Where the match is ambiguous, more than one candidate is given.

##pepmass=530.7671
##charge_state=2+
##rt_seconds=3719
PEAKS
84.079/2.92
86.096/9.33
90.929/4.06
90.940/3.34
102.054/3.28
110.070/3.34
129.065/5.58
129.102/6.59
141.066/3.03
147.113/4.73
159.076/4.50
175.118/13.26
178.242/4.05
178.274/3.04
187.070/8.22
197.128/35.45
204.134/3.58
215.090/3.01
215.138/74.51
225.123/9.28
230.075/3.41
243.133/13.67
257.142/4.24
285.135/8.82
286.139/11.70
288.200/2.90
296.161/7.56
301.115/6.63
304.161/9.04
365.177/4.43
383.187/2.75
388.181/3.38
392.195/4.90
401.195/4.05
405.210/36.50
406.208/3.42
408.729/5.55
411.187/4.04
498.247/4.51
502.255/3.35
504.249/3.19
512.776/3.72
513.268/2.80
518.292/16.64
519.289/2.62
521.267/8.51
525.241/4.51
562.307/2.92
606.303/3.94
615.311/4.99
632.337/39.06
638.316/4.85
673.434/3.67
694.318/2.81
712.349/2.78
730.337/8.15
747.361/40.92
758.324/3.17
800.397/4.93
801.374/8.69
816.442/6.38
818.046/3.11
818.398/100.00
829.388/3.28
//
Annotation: [(175.118, "y_1"), (304.161, "y_2"), (405.210, "y_3"), (518.292, "y_4"), (632.337, "y_5"), (747.361, "y_6"), (818.398, "y_7"), (243.133, "b_2"), (388.181, "y_3-NH3"), (615.311, "y_5-NH3"), (730.337, "y_6-NH3"), (365.177, "y_6-H2O^2"), (801.374, "y_7-NH3"), (225.123, "b_2-H2O"), (296.161, "b_3-H2O"), (411.187, "b_4-H2O"), (638.316, "b_6-H2O"), (102.054, "a_1"), (215.138, "a_2"), (159.076, "int AD-CO"), (187.070, "int AD"), (230.075, "int DN"), (301.115, "int ADN"), (86.096, "Imm-L/I")]
Matches:
* EIADNLTER | 0.99
Modifications: none; Theoretical neutral mass: 1059.5197 Da; Mass error: -0.0 ppm; Intensity explained: 68%; Cleavages seen: 7 of 8; Measured neutral mass: 1059.520 Da

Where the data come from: Sample details: organism: Saccharomyces cerevisiae. The protease used was trypsin. Peptide fragmentation: HCD.